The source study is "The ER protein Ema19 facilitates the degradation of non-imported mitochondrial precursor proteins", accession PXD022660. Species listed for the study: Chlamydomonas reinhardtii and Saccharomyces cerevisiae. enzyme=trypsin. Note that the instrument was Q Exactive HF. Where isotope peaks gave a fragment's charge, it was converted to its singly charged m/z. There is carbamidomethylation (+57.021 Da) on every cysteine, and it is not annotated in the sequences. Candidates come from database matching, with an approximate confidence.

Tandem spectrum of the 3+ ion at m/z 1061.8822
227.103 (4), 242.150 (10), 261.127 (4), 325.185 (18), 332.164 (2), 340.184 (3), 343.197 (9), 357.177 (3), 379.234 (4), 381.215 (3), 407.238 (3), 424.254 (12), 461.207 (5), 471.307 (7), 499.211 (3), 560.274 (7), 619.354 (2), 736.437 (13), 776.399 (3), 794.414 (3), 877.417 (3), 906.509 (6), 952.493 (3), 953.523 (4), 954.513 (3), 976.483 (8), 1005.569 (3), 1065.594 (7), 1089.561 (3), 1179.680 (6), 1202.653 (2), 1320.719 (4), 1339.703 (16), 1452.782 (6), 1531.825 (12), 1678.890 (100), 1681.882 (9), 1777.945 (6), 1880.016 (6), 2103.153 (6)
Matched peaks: 381.215 (y3 +YAK), 906.509 (y8), 1005.569 (y9 +V), 1320.719 (y12 +SDL), 357.177 (b3 +LNE)
Assignment: LNELLDLTESQTETYISDLVNQGIIYAK - tentative, 60%
Neutral mass: 3182.625 Da